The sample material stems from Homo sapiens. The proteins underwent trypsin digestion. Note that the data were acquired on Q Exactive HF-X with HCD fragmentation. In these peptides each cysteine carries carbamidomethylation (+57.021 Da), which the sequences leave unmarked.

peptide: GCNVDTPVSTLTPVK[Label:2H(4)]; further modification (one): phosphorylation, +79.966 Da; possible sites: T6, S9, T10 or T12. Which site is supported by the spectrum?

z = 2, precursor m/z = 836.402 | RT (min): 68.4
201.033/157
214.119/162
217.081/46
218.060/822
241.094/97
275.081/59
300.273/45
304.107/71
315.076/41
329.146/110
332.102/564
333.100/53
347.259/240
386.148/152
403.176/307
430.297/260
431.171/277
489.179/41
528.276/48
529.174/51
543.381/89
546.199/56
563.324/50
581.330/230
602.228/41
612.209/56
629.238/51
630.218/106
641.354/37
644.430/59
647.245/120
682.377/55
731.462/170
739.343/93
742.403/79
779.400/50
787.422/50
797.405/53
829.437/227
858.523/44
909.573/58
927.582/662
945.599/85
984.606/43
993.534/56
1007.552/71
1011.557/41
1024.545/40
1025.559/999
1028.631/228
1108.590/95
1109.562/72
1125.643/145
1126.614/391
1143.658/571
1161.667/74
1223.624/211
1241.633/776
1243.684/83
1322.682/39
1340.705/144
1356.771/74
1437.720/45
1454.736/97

y4+ at 528.276 and y5+ at 641.354: consistent with T12, not with T10. The evidence from y4+ at 528.276, y5+ at 641.354 and y6+ at 742.403 fits T12 and not S9. The modification must be on T12, not on T6, to fit b6+ at 647.245, y7+ at 829.437 and y9+ at 1025.559. With the modification at T12, the peptide reads GCNVDTPVSTLT[Phospho]PVK[Label:2H(4)].

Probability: 99%
Peaks accounted for: int(NV) at 214.119, int(DT) at 217.081, b2+ at 218.060, int(CN) at 275.081, a3+ at 304.107, b3-NH3+ at 315.076, int(NVD) at 329.146, b3+ at 332.102, y3+ at 347.259, a4+ at 403.176, y4-H3PO4+ at 430.297, b4+ at 431.171, int(CNVD) at 489.179, y4+ at 528.276, b5-NH3+ at 529.174, y5-H3PO4+ at 543.381, b5+ at 546.199, b6-H2O+ at 629.238, b6-NH3+ at 630.218, y5+ at 641.354, y6-H3PO4+ at 644.430, b6+ at 647.245, y7-H3PO4+ at 731.462, y6+ at 742.403, prec-H3PO4++ at 787.422, y7+ at 829.437, y9-H3PO4+ at 927.582, y9-H2O+ at 1007.552, y9+ at 1025.559, y10-H3PO4+ at 1028.631, y10-H2O+ at 1108.590, y10+ at 1126.614, y11-H3PO4+ at 1143.658, y11-H2O+ at 1223.624, y11+ at 1241.633, y12-H2O+ at 1322.682, y12+ at 1340.705, y13-H3PO4+ at 1356.771, y13-NH3+ at 1437.720, y13+ at 1454.736